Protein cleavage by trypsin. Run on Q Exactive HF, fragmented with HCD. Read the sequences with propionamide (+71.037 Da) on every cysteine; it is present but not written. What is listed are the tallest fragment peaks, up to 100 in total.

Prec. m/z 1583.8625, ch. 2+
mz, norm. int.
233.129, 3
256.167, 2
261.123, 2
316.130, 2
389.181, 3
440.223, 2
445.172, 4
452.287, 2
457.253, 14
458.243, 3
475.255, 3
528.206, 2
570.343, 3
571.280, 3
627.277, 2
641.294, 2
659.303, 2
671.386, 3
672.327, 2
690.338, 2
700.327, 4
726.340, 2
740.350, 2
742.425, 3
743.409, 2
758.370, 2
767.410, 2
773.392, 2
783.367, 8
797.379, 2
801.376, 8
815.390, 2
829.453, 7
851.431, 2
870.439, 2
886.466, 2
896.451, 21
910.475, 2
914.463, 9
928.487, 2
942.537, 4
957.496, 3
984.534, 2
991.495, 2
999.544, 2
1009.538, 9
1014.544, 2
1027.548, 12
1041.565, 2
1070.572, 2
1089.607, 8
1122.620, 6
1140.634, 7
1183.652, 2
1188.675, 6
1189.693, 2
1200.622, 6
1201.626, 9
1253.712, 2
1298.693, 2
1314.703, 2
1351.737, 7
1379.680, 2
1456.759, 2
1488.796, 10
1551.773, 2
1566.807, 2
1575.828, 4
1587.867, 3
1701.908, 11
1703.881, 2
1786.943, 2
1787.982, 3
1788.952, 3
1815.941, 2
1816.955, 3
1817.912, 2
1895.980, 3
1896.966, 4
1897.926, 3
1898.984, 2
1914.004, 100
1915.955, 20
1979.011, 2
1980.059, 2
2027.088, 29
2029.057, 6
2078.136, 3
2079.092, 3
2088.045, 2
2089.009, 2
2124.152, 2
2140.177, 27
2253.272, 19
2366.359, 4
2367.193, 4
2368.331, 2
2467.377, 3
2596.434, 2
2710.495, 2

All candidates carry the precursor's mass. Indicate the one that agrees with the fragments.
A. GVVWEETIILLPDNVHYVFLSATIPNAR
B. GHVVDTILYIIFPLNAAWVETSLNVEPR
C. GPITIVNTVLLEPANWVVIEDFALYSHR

The answer is A, GVVWEETIILLPDNVHYVFLSATIPNAR. Ion types: b and y; matched: 36 for A, 0 for B and 1 for C.

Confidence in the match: 0.99
Matched peaks:
m/z 1914.004: y17
m/z 2027.088: y18
m/z 2140.177: y19
m/z 896.451: b8-H2O
m/z 2253.272: y20
m/z 457.253: y4
m/z 1027.548: b9
m/z 1701.908: y15
m/z 1488.796: y13
m/z 914.463: b8
m/z 1009.538: b9-H2O
m/z 1089.607: y10
m/z 801.376: b7
m/z 783.367: b7-H2O
m/z 1140.634: b10
m/z 1351.737: y12
m/z 829.453: y8
m/z 1188.675: y11
m/z 1122.620: b10-H2O
m/z 942.537: y9
m/z 1896.966: y17-NH3
m/z 445.172: int. WEE
m/z 700.327: b6
m/z 2366.359: y21
m/z 742.425: y7
m/z 671.386: y6
m/z 1816.955: y16
m/z 2467.377: y22
m/z 957.496: y17++
m/z 1895.980: y17-H2O
m/z 570.343: y5
m/z 1787.982: a16
m/z 1587.867: y14
m/z 2078.136: b18
m/z 571.280: b5
m/z 886.466: a8
m/z 1253.712: b11
m/z 1183.652: y21++
m/z 1815.941: b16
m/z 256.167: b3
m/z 2710.495: b24
m/z 2596.434: y23
m/z 1979.011: b17
m/z 1070.572: y19++
m/z 1298.693: y23++
m/z 316.130: int. WE
m/z 440.223: y4-NH3